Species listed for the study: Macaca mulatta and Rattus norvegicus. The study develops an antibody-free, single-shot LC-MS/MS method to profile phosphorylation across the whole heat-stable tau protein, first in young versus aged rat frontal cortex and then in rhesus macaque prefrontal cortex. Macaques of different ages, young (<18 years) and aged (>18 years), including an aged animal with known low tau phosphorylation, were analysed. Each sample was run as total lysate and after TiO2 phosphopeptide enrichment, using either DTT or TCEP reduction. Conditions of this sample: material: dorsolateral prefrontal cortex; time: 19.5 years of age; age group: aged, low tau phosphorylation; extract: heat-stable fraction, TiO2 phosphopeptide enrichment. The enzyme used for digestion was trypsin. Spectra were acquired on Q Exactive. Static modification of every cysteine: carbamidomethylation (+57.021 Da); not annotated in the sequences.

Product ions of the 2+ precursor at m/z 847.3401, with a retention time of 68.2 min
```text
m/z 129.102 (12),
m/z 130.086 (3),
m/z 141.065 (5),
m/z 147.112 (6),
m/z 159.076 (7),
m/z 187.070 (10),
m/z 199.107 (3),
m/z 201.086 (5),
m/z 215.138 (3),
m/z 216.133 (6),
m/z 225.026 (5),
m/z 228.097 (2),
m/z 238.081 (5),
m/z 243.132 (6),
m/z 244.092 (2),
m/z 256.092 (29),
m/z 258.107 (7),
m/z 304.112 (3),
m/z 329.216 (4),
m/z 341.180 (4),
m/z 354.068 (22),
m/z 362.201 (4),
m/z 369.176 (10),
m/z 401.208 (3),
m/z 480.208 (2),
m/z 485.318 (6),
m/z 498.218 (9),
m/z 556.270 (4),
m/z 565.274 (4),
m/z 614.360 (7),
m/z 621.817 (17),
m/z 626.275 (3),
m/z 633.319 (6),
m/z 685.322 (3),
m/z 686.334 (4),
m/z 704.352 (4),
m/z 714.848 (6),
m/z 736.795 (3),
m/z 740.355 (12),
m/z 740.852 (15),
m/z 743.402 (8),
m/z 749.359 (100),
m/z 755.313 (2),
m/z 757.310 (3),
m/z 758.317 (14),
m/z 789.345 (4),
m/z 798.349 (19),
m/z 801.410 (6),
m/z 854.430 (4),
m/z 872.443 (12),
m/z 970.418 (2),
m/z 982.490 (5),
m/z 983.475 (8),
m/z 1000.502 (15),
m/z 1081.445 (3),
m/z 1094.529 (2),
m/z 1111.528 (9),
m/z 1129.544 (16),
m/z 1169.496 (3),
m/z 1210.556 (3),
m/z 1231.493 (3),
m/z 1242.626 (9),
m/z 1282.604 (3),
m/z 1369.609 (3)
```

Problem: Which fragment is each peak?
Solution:
- b3-H3PO4, 256.09
- b3, 354.07
- p-H3PO4²⁺, 798.35
- y10-H3PO4²⁺, 621.82
- y9-H3PO4, 1129.54
- y8-H3PO4, 1000.50
- y7-H3PO4, 872.44
- y1-H2O, 129.10
- GE internal, 187.07
- b4-H3PO4, 369.18
- b5-H3PO4, 498.22
- y10-H3PO4, 1242.63
- y6-H3PO4, 743.40
- y5-H3PO4, 614.36
- GE-CO internal, 159.08
- EQ internal, 258.11
- EL internal, 243.13
- y12-H3PO4²⁺, 714.85
- y1, 147.11
- y4-H3PO4, 485.32
- y2-H3PO4, 216.13
- b2, 225.03
- y9-H3PO4²⁺, 565.27
- y11-H3PO4²⁺, 686.33
- y3-H3PO4, 329.22
- y1-NH3, 130.09
- b6-H3PO4, 626.28
- b11-H3PO4, 1282.60
- b10-H3PO4, 1169.50
- y8-NH3, 1081.45
- EL-CO internal, 215.14
- y7, 970.42
- b7-H3PO4, 755.31

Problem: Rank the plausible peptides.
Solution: S(ph)GELEQEEERLS(ph)K - very high

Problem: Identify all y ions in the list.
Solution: y1 and y7.

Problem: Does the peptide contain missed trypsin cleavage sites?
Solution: The sequence shows 1: after R10.

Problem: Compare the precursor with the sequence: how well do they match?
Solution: +0.7 ppm, based on a calculated m/z of 847.3395.

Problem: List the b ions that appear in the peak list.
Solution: b2 and b3.